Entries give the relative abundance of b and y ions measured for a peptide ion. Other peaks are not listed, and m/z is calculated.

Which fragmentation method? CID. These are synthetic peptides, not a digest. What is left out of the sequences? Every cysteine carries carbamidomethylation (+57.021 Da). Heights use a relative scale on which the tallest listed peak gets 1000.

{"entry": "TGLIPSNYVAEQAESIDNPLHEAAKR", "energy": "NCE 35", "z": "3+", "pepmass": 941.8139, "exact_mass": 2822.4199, "mz": [272.160, 385.245, 989.503, 1071.035, 1171.572, 1220.099, 1276.641], "intensity": [20, 30, 20, 10, 10, 1000, 30], "label": ["b3", "b4", "y18 2+", "y19 2+", "y21 2+", "y22 2+", "y23 2+"]}

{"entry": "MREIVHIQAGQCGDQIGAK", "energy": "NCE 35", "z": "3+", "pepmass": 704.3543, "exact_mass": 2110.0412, "mz": [275.171, 288.149, 315.176, 383.705, 388.255, 417.191, 424.700, 440.247, 504.276, 516.314, 517.240, 530.276, 539.795, 552.759, 568.306, 616.788, 629.344, 631.341, 632.335, 673.330, 688.362, 712.350, 740.861, 741.860, 766.403, 791.394, 798.375, 847.936, 848.393, 862.404, 879.487, 912.457, 918.946, 947.457, 976.452, 982.975, 990.508, 1007.545, 1033.473, 1078.583, 1104.510, 1135.604, 1232.569, 1263.663, 1345.653], "intensity": [120, 30, 30, 710, 70, 30, 40, 360, 1000, 200, 40, 110, 290, 40, 280, 140, 550, 100, 470, 330, 250, 20, 50, 280, 750, 40, 510, 20, 470, 480, 410, 100, 280, 150, 60, 160, 20, 80, 610, 70, 620, 30, 180, 10, 60], "label": ["y3", "b2", "b5 2+", "b6 2+", "y4", "b3", "y8 2+", "b7 2+", "b8 2+", "y5", "y10 2+", "b4", "b9 2+", "y11 2+", "b10 2+", "y12 2+", "b5", "y6", "b11 2+", "y13 2+", "y7", "b12 2+", "b13 2+", "y14 2+", "b6", "y15 2+", "b14 2+", "y16 2+", "y8", "b15 2+", "b7", "y17 2+", "b16 2+", "b17 2+", "y9", "b18 2+", "y18 2+", "b8", "y10", "b9", "y11", "b10", "y12", "b11", "y13"]}

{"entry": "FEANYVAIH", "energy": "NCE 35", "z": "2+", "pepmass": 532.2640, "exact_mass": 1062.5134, "mz": [156.077, 269.161, 277.118, 340.198, 348.155, 439.266, 458.730, 462.198, 602.330, 625.262, 716.373, 724.330, 787.410, 908.451, 916.452], "intensity": [30, 30, 510, 200, 120, 310, 30, 60, 160, 90, 190, 60, 1000, 20, 40], "label": ["y1", "y2", "b2", "y3", "b3", "y4", "y8 2+", "b4", "y5", "b5", "y6", "b6", "y7", "b8", "y8"]}

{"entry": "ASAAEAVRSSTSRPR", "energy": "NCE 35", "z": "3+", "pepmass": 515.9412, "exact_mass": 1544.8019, "mz": [159.076, 175.119, 230.114, 258.156, 272.172, 301.151, 308.680, 352.196, 378.704, 395.712, 422.220, 428.273, 430.193, 465.736, 473.762, 501.230, 523.297, 558.815, 559.775, 600.299, 616.353, 623.337, 637.826, 658.855, 686.352, 694.374, 703.385, 737.890, 756.400, 790.417], "intensity": [40, 40, 60, 40, 90, 30, 20, 10, 50, 70, 20, 30, 140, 70, 80, 170, 60, 230, 170, 20, 130, 330, 140, 480, 330, 1000, 20, 440, 20, 20], "label": ["b2", "y1", "b3", "y4 2+", "y2", "b4", "y5 2+", "y6 2+", "b8 2+", "y7 2+", "b9 2+", "y3", "b5", "b10 2+", "y8 2+", "b6", "y9 2+", "y10 2+", "b12 2+", "b7", "y5", "y11 2+", "b13 2+", "y12 2+", "b14 2+", "y13 2+", "y6", "y14 2+", "b8", "y7"]}

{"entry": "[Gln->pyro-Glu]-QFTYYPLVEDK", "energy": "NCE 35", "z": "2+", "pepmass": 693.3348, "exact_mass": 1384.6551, "mz": [262.140, 360.155, 391.182, 490.251, 513.761, 523.219, 564.285, 603.335, 637.819, 686.282, 700.388, 783.335, 863.451, 896.419, 995.487, 1026.514, 1124.530, 1239.557], "intensity": [30, 90, 140, 70, 10, 990, 100, 30, 20, 20, 1000, 20, 990, 40, 170, 50, 30, 10], "label": ["y2", "b3", "y3", "y4", "y8 2+", "b4", "y9 2+", "y5", "y10 2+", "b5", "y6", "b6", "y7", "b7", "b8", "y8", "b9", "b10"]}

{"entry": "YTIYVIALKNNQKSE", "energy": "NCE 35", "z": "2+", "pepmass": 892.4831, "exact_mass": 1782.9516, "mz": [363.187, 378.202, 491.246, 541.266, 572.820, 590.342, 605.289, 622.354, 640.334, 647.364, 703.886, 711.393, 719.332, 753.418, 760.428, 775.440, 810.951, 818.956, 824.455, 847.427, 937.539, 960.511, 1031.548, 1065.634, 1144.632, 1179.677, 1243.700, 1293.720, 1406.764, 1421.779, 1519.848], "intensity": [139, 83, 28, 83, 83, 83, 167, 417, 250, 28, 361, 250, 472, 194, 278, 139, 139, 444, 278, 1000, 167, 667, 889, 83, 806, 83, 278, 111, 111, 389, 28], "label": ["y3", "b3", "y4", "b4", "y10 2+", "b10 2+", "y5", "y11 2+", "b5", "b11 2+", "y12 2+", "b12 2+", "y6", "b6", "y13 2+", "b13 2+", "y14 2+", "b14 2+", "b7", "y7", "b8", "y8", "y9", "b9", "y10", "b10", "y11", "b11", "y12", "b12", "y13"]}

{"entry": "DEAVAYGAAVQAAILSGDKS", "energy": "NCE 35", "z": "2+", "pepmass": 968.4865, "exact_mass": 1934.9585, "mz": [316.114, 349.172, 406.193, 415.182, 486.219, 493.225, 606.309, 644.349, 649.283, 706.304, 719.393, 725.880, 761.399, 777.341, 790.430, 810.933, 846.452, 848.378, 861.468, 910.973, 915.965, 947.447, 989.526, 1075.505, 1088.595, 1146.543, 1159.632, 1217.580, 1230.669, 1287.690, 1330.664, 1443.748, 1450.754, 1521.791, 1530.780, 1587.801, 1620.859, 1702.828], "intensity": [90, 20, 150, 110, 140, 520, 780, 30, 210, 100, 600, 40, 70, 300, 430, 610, 100, 590, 570, 60, 300, 680, 780, 220, 730, 350, 680, 460, 280, 1000, 680, 570, 440, 420, 230, 20, 30, 90], "label": ["b3", "y3", "y4", "b4", "b5", "y5", "y6", "y14 2+", "b6", "b7", "y7", "y15 2+", "y16 2+", "b8", "y8", "y17 2+", "y18 2+", "b9", "y9", "y19 2+", "b19 2+", "b10", "y10", "b11", "y11", "b12", "y12", "b13", "y13", "y14", "b14", "b15", "y15", "y16", "b16", "b17", "y17", "b18"]}

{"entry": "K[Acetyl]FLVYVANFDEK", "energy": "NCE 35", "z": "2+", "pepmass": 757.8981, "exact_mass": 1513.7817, "mz": [276.155, 318.181, 391.182, 431.265, 432.255, 530.334, 538.251, 652.294, 693.397, 723.331, 792.465, 822.399, 863.503, 977.545, 985.463, 1084.531, 1124.614, 1197.615, 1239.641, 1344.683, 1368.683], "intensity": [20, 200, 40, 480, 30, 270, 50, 170, 180, 320, 160, 280, 110, 30, 1000, 490, 30, 420, 50, 20, 30], "label": ["y2", "b2", "y3", "b3", "b7 2+", "b4", "y4", "y5", "b5", "y6", "b6", "y7", "b7", "b8", "y8", "y9", "b9", "y10", "b10", "y11", "b11"]}

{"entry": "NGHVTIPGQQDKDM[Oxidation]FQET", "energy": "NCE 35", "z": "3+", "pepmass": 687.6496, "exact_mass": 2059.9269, "mz": [249.108, 309.131, 377.167, 408.199, 452.735, 509.247, 516.765, 524.235, 574.278, 579.243, 622.331, 638.326, 643.272, 671.271, 671.783, 695.839, 720.309, 769.357, 776.405, 786.297, 842.891, 876.909, 904.464, 906.920, 914.392, 971.442, 1029.419, 1157.478], "intensity": [34, 23, 23, 45, 57, 23, 57, 34, 34, 45, 284, 125, 45, 34, 23, 23, 193, 307, 23, 23, 375, 23, 45, 1000, 23, 375, 23, 23], "label": ["y2", "b3", "y3", "b4", "b9 2+", "b5", "b10 2+", "y4", "b11 2+", "y9 2+", "b6", "b12 2+", "y10 2+", "y5", "y11 2+", "b13 2+", "y12 2+", "b14 2+", "b8", "y6", "b15 2+", "y15 2+", "b9", "b16 2+", "y7", "b17 2+", "y8", "y9"]}

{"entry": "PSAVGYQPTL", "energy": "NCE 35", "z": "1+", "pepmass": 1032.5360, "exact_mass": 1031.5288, "mz": [330.202, 355.198, 412.219, 458.261, 575.282, 678.346, 703.341, 777.414, 800.394, 848.451, 901.441], "intensity": [70, 40, 20, 90, 140, 30, 1000, 140, 50, 60, 150], "label": ["y3", "b4", "b5", "y4", "b6", "y6", "b7", "y7", "b8", "y8", "b9"]}

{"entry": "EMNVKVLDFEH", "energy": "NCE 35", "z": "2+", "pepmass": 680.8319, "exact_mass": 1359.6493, "mz": [261.090, 285.119, 375.133, 432.188, 444.235, 474.202, 538.776, 547.215, 550.790, 602.297, 603.297, 616.311, 660.299, 701.365, 759.367, 814.449, 887.462, 929.476, 986.531, 1076.544, 1100.573, 1205.587], "intensity": [42, 83, 292, 833, 83, 208, 42, 500, 500, 83, 167, 542, 708, 250, 750, 250, 1000, 833, 208, 125, 167, 708], "label": ["b2", "y2", "b3", "y3", "y7 2+", "b4", "b9 2+", "y4", "y9 2+", "b5", "b10 2+", "y10 2+", "y5", "b6", "y6", "b7", "y7", "b8", "y8", "b9", "y9", "b10"]}

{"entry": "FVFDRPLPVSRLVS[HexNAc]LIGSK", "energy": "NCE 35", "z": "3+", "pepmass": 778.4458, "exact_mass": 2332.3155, "mz": [234.145, 247.144, 291.166, 394.213, 404.250, 509.239, 510.303, 517.334, 536.303, 631.869, 657.870, 665.341, 681.404, 714.411, 729.930, 762.393, 763.946, 807.446, 834.998, 875.477, 906.514, 909.001, 913.049, 965.543, 970.562, 972.530, 1019.598, 1022.086, 1044.097, 1050.596, 1071.599, 1094.112, 1158.631, 1175.699], "intensity": [20, 50, 180, 20, 100, 150, 50, 30, 20, 10, 150, 130, 10, 50, 50, 20, 210, 90, 160, 60, 190, 30, 910, 330, 60, 10, 40, 1000, 30, 450, 50, 480, 20, 20], "label": ["y2", "b2", "y3", "b3", "y4", "b4", "y8 2+", "y5", "b9 2+", "y10 2+", "b11 2+", "b5", "y11 2+", "b12 2+", "y12 2+", "b6", "b13 2+", "y6", "y14 2+", "b7", "y7", "b14 2+", "y15 2+", "b15 2+", "y16 2+", "b8", "y8", "b16 2+", "y17 2+", "b17 2+", "b9", "b18 2+", "b10", "y9"]}